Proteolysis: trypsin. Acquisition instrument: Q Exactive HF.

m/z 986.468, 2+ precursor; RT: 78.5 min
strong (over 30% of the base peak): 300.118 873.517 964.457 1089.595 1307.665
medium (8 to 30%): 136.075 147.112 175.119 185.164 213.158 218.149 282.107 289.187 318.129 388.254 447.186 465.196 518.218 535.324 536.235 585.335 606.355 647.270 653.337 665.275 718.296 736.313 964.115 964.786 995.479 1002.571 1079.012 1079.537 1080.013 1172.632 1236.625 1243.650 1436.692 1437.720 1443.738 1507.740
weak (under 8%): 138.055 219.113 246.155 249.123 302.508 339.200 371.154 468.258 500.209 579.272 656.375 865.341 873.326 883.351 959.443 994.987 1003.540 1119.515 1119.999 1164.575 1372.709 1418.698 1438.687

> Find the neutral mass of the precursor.
Evaluating 2 × (m/z − 1.00728) gives 1970.921 Da.

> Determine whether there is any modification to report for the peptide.
Yes, record oxidation on M8.

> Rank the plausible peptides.
DTTFAEAM[Oxidation]SEPGLAFVAAK
Assignment confidence: very strong, 99%
Next best: n/a

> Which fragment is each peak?
y1 147.112; y2 218.149; int FA 219.113; int TF 249.123; y3 289.187; b3-H2O 300.118; b3 318.129; int PGLA 339.200; int SEPG 371.154; y4 388.254; b4-H2O 447.186; b4 465.196; b5-H2O 518.218; y5 535.324; b5 536.235; int PGLAFV 585.335; y6 606.355; b6-H2O 647.270; b6 665.275; b7-H2O 718.296; b7 736.313; b8-H2O 865.341; y9 873.517; b8 883.351; y10 1002.571; y11 1089.595; y12-CH4SO 1172.632; y12 1236.625; y13 1307.665; y14-CH4SO 1372.709; y14-H2O 1418.698; y14 1436.692; y15-CH4SO 1443.738; y15 1507.740

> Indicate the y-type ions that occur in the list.
y1, y2, y3, y4, y5, y6, y9, y10, y11, y12, y13, y14 and y15.